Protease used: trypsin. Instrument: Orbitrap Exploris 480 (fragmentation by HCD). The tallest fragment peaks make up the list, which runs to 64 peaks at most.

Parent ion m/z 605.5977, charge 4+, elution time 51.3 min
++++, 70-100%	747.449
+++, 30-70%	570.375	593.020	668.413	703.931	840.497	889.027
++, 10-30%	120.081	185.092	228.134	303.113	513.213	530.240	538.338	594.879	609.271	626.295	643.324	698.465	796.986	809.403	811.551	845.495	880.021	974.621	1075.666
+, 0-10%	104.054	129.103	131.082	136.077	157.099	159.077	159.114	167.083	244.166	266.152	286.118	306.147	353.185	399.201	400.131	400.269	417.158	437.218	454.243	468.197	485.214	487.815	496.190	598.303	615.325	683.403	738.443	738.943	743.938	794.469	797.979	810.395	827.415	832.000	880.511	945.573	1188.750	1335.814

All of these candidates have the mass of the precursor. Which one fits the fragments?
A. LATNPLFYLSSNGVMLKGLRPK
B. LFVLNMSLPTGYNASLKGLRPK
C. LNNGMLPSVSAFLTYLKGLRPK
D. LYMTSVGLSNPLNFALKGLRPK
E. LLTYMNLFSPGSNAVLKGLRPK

Answer: C
Ion types: b and y; matched: 5 for A, 5 for B, 25 for C, 5 for D and 5 for E.

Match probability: 0.99
Ion assignments:
y13++	747.449
y11++	668.413
y15++	840.497
y16+++	593.020
y16++	889.027
y12++	703.931
y5+	570.375
y14++	796.986
y6+	698.465
y9+	1075.666
y10++	594.879
b6-NH3+	626.295
y9++	538.338
b6+	643.324
b5+	530.240
y7+	811.551
b5-NH3+	513.213
y8+	974.621
imm(F)	120.081
y16-H2O++	880.021
b8-H2O+	809.403
int(NGM)	303.113
int(PS)	185.092
b2+	228.134
imm(M)	104.054
y1-H2O+	129.103
int(PS-H2O)	167.083
b8-NH3+	810.395
y10+	1188.750
int(SAF)	306.147
int(NNGM)	417.158
y16-NH3++	880.511
b8+	827.415
y13-NH3++	738.943
int(SA-CO)	131.082
int(NNG)	286.118
y13-H2O++	738.443
b4+	399.201
int(PS-CO)	157.099
y2+	244.166
imm(Y)	136.077
y8++	487.815
y3+	400.269
int(SA)	159.077
y11+	1335.814
y17++	945.573